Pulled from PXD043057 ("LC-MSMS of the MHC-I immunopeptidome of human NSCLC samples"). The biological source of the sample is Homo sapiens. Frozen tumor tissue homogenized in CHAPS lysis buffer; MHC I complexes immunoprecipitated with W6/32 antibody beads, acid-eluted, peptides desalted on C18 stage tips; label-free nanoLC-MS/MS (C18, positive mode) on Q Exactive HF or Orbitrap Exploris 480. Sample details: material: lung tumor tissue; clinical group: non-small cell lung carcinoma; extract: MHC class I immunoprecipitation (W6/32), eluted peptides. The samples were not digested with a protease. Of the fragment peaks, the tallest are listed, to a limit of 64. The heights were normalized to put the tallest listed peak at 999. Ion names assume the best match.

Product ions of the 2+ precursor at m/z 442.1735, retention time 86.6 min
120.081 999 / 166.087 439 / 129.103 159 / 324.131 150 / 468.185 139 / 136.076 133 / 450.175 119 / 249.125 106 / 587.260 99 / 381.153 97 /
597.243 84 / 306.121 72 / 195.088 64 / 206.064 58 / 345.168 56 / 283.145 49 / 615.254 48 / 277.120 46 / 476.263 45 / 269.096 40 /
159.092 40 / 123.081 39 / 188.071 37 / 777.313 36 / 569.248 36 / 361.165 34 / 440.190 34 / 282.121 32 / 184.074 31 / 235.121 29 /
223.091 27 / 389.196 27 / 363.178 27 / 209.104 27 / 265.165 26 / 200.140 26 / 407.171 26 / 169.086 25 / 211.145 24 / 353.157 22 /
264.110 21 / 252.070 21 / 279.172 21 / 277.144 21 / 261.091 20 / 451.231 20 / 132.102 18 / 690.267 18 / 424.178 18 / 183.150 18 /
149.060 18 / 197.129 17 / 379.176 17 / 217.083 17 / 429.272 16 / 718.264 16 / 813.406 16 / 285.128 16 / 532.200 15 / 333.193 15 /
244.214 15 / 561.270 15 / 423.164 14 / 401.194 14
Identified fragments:
| m/z | ion |
|---|---|
| 120.081 | imm(F) |
| 166.087 | y1 |
| 195.088 | internal HG |
| 209.104 | internal AH |
| 264.110 | internal HGS-H2O |
| 269.096 | y2 |
| 282.121 | internal HGS |
| 306.121 | b3-H2O |
| 324.131 | b3 |
| 353.157 | a4 |
| 381.153 | b4 |
| 440.190 | a5 |
| 450.175 | b5-H2O |
| 468.185 | b5 |
| 587.260 | a6 |
| 597.243 | b6-H2O |
| 615.254 | b6 |
| 690.267 | a7 |
| 718.264 | b7 |
Candidates, best first: {"DAHGSFCF": 0.99}
PTMs: none
Calculated monoisotopic mass: 882.3330 Da
Precursor error: -0.7 ppm
Backbone bonds with an ion: 5 of 7
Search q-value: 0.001
Residues the ladder does not order: D1-H3